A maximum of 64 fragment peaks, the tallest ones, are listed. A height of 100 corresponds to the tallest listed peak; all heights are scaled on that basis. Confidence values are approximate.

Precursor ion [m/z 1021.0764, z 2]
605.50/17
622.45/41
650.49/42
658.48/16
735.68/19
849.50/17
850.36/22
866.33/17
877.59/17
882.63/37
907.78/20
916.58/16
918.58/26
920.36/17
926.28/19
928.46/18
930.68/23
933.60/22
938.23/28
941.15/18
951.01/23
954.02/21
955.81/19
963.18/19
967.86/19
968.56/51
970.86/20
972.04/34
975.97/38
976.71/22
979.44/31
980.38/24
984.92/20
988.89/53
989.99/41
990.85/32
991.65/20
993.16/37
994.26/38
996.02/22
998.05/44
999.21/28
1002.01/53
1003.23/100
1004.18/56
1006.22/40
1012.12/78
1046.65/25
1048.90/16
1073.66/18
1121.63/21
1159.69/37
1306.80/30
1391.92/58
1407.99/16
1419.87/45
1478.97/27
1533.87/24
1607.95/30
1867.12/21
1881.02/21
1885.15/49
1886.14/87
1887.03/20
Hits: {"(tmtpro)-EESPGELLFINGK(tmtpro)": 0.99}
Mods: a TMTpro tag on the N-terminus and a TMTpro tag on K13 | Theoretical neutral mass: 2040.1389 Da | Error: -0.3 ppm | Matched intensity: 27% | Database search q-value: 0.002 | Protein match: Inosine-5'-monophosphate dehydrogenase (guaB, A0A5P2BEJ5) | Position in protein: 378-390 | Taxon: Streptomyces venezuelae | Cleavage: one end was not made by the enzyme
Ions assigned:
735.68 y4
882.63 y5
1391.92 y10
1478.97 y11
1607.95 y12
650.49 b3
933.60 b6
1046.65 b7
1159.69 b8
1306.80 b9
1419.87 b10
1533.87 b11
605.50 y3-NH3
622.45 y3 or a3
1012.12 precursor-H2O(2+)

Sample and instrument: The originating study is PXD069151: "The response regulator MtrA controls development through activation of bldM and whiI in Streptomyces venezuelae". The sample was sourced from Streptomyces venezuelae. Mycelium from 5-day agar colonies lysed (SDS, French press, boiling), methanol/chloroform precipitated, trypsin digested, TMT16plex (12 channels) labelled, pooled, high-pH reversed-phase fractionated, analysed on Orbitrap Eclipse with RTS. Sample conditions: strain: NRRL B-65442; material: mycelium from agar colonies; time: 5 days; mixed channels: wild type and mtrA deletion, each on MYM agar and R2YE agar; genome: NZ_CP018074.1. Digestion was done with trypsin. Peptides were fragmented with CID and the spectra were recorded on Orbitrap Eclipse. Fragment masses are of low resolution, good to about 0.5 m/z.